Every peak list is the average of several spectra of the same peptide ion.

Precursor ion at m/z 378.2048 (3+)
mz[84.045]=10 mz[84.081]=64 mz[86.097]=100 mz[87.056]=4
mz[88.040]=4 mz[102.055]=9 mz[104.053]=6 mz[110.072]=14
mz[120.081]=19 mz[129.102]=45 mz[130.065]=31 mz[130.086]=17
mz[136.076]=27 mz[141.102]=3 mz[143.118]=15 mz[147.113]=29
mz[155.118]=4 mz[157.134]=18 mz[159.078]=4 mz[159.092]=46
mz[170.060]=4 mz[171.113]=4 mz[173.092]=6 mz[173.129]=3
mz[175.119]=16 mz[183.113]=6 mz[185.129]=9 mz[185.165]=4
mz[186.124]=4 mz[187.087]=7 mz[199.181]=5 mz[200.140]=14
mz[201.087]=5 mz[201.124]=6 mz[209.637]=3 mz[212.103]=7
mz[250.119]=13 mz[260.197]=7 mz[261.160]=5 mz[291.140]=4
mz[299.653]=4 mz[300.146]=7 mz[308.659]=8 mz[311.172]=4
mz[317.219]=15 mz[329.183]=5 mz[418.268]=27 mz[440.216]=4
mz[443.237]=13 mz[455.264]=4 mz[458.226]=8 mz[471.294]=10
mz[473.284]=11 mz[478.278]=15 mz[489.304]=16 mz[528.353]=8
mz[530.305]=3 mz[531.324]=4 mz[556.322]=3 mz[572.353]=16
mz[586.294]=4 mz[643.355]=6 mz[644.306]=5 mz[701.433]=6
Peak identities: 147.113 (y1 +K), 260.197 (y2 +L), 317.219 (y3 +G), 418.268 (y4 +T), 209.637 (y4++), 489.304 (y5 +A), 200.140 (b2 +KA), 329.183 (b3 +E), 458.226 (b4 +Q[Deamidated]), 644.306 (b5 +W), 129.102 (y1-H2O), 130.086 (y1-NH3), 201.124 (y4-NH3++), 471.294 (y5-H2O), 183.113 (b2-NH3), 311.172 (b3-H2O), 440.216 (b4-H2O), 84.045 (immonium E-H2O), 84.081 (immonium K-NH3), 86.097 (immonium L/I), 102.055 (immonium E), 159.092 (immonium W)
Peptide call: KAEQ[Deamidated]WATGLK (confident, 99%)
Mods: deamidation on Q4 | Monoisotopic mass: 1131.5924 Da | Cleavages seen: 8 of 9 | Organism: Escherichia coli

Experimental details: The analysed material came from Escherichia coli. Fragmentation type: HCD.